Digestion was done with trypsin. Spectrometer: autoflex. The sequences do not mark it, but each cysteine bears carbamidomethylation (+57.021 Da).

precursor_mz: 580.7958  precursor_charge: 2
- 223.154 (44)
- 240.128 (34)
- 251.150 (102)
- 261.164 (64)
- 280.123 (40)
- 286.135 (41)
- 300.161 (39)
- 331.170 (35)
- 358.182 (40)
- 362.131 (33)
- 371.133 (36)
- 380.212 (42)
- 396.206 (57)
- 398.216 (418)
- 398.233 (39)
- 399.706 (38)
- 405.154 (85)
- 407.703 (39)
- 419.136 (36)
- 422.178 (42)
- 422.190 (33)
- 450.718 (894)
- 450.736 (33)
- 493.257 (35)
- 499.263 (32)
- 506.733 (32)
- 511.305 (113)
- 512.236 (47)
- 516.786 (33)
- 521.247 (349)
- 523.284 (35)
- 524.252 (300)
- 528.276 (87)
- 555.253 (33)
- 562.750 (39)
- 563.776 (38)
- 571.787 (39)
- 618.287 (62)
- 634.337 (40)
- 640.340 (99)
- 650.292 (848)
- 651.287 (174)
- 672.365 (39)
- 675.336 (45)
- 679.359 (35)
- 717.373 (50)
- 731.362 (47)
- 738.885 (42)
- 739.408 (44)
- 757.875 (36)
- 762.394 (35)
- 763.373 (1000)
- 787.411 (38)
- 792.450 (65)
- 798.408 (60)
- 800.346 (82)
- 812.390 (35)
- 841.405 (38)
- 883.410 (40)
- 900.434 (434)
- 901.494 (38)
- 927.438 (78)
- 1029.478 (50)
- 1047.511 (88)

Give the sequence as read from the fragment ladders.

Precursor m/z = 580.7958, charge = 2+, neutral mass = 1159.577 Da.

The y series goes from the C-terminus, and its starting value is water plus a proton (19.018):
y(n) 422.178: +403.160 = an unassigned stretch
y(n) 521.247: +99.069 = V
y(n) 650.292: +129.045 = E
y(n) 763.373: +113.081 = L/I
y(n) 900.434: +137.061 = H
y(n) 1047.511: +147.077 = F
Difference between MH+ and the last y ion: 113.07 = L/I

The b ladder begins at 1.007 (a proton) and is read from the N-terminus:
b2 261.164: +260.157 = a gap that could be F + L/I
b3 398.216: +137.052 = H
b4 511.305: +113.089 = L/I
b5 640.340: +129.035 = E
b6 739.408: +99.068 = V
MH+ less water exceeds the last b ion by 403.17, corresponding to an unassigned stretch

These singly charged ions give only part of the sequence: LFHLEV<gap 403.160>. L stands for leucine or isoleucine, which have the same mass.

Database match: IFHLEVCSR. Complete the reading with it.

C[+57.0215]SR accounts for the 403.160 gap (calc. 403.164).
Its calculated mass is 1159.581 Da, and the precursor gives 1159.577.

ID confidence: 0.99
Fragment matches:
223.154	int. HL-CO
251.150	int. HL
261.164	b2
380.212	b3-H2O
398.216	b3
405.154	y3-NH3
422.178	y3
450.718	y7 2+
511.305	b4
521.247	y4
524.252	y8 2+
571.787	prec-H2O 2+
640.340	b5
650.292	y5
739.408	b6
763.373	y6
883.410	y7-NH3
900.434	y7
1029.478	y8-H2O
1047.511	y8